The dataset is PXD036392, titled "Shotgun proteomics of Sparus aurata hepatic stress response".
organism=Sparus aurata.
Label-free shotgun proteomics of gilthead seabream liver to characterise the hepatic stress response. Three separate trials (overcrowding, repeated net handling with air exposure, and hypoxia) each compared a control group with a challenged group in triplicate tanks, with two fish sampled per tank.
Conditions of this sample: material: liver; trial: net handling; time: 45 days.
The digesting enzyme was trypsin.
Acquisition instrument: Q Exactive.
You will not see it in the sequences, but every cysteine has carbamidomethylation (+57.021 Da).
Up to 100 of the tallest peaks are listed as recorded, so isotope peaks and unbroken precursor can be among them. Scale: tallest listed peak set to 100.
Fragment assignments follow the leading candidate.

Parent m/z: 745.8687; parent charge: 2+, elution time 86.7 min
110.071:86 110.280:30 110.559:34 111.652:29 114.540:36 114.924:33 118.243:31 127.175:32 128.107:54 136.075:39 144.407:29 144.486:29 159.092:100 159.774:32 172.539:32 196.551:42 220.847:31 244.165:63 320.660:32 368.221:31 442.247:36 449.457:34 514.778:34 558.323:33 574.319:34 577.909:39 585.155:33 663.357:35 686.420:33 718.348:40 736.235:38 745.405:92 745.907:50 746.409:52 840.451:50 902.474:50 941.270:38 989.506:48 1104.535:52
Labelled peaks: 159.092 [W immonium], 244.165 [y2], 1104.535 [y10], 902.474 [y8], 989.506 [y9], 718.348 [y6], 558.323 [y5]
What it could be:
1) VTWDSALCTVNPK, 0.99
Modifications: only the fixed ones | Formula: C65H103N17O21S | Precursor mass error: -0.4 ppm | Matched intensity: 23% | Source protein: Coronin (CORO1C, A0A671X2Y6) | Residues: 733-745 | Organism: Sparus aurata